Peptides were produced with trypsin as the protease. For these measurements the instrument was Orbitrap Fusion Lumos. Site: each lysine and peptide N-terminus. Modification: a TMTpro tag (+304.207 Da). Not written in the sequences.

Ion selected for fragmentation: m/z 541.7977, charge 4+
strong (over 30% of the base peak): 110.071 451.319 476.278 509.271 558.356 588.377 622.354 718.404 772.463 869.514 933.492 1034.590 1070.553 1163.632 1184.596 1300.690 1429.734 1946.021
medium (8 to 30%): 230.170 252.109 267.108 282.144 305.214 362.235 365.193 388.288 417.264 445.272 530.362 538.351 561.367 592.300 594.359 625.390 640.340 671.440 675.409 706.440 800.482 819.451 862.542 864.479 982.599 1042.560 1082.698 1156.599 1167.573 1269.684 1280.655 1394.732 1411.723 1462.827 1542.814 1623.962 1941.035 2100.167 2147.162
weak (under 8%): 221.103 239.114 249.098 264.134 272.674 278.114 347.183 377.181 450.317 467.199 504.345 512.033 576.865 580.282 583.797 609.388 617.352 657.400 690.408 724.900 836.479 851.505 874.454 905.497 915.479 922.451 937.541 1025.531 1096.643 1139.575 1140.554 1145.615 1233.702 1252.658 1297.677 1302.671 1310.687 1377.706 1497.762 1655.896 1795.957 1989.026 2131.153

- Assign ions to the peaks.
  110.071 is immonium H | 305.214 is intact tag | 362.235 is b1+ | 445.272 is b2-CH4SO+ | 451.319 is y1+ | 509.271 is b2+ | 538.351 is y2+ | 558.356 is b3-CH4SO+ | 594.359 is a3+ | 609.388 is y3+ | 622.354 is b3+ | 671.440 is b4-CH4SO+ | 706.440 is y4+ | 800.482 is b5-CH4SO+ | 819.451 is y12-H2O++ | 862.542 is y5+ | 864.479 is b5+ | 937.541 is b6-CH4SO+ | 1034.590 is y7+ | 1145.615 is y8-H2O+ | 1163.632 is y8+ | 1300.690 is y9+ | 1394.732 is b10-CH4SO+ | 1411.723 is y10-H2O+ | 1429.734 is y10+ | 1542.814 is y11+ | 1655.896 is y12+

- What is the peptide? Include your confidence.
  GM(ox)IIEHEGDRPASK
P(correct): 0.99